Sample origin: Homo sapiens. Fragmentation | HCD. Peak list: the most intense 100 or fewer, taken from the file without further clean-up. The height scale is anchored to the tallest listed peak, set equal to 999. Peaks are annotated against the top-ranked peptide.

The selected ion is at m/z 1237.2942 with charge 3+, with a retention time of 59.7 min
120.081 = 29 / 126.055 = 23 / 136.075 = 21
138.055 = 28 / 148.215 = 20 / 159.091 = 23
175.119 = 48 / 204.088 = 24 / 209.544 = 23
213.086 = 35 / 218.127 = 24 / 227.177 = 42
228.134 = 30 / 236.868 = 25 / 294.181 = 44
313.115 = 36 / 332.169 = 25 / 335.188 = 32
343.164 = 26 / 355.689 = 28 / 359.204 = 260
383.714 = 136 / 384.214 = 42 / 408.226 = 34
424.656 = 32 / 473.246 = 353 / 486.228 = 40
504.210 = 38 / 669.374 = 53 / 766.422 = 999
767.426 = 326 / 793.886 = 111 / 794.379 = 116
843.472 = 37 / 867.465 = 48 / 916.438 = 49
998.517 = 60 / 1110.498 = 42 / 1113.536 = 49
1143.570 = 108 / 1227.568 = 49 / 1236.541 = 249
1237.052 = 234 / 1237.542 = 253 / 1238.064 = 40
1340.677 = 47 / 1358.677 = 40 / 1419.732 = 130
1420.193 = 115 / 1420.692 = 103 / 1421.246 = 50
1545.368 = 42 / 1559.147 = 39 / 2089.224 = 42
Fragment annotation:
| m/z | ion |
|---|---|
| 175.12 | y1 +R |
| 359.20 | y3 +PS |
| 473.25 | y4 +N |
| 669.37 | y6 +PV |
| 335.19 | y6++ |
| 766.42 | y7 +P |
| 383.71 | y7++ |
| 867.47 | y8 +T |
| 998.52 | y9 +M |
| 1113.54 | y10 +D |
| 1227.57 | y11 +N |
| 1340.68 | y12 +L |
| 227.18 | b2 +IL |
| 1143.57 | b10 |
| 213.09 | internal PD |
| 228.13 | internal LN |
| 294.18 | internal PPV |
| 343.16 | internal VDQ |
| 408.23 | internal PPVN |
| 120.08 | imm(F) |
| 384.21 | y7++ 13C |
| 767.43 | y7 13C |
Interpretation: ILNPDNSFEILVDQSVVNSGNLLNDMTPPVNPSR selected as M+1
Reliability: 85%
Runners-up: -
Modified residues: none
Formula: C160H258N44O55S
Monoisotopic mass: 3707.8465 Da
Cleavages seen: 12 of 33
Protein: Calnexin (CANX, P27824)
Residues: 241-274
Species: Homo sapiens
Neutral mass: 3708.861 Da (M+1 peak)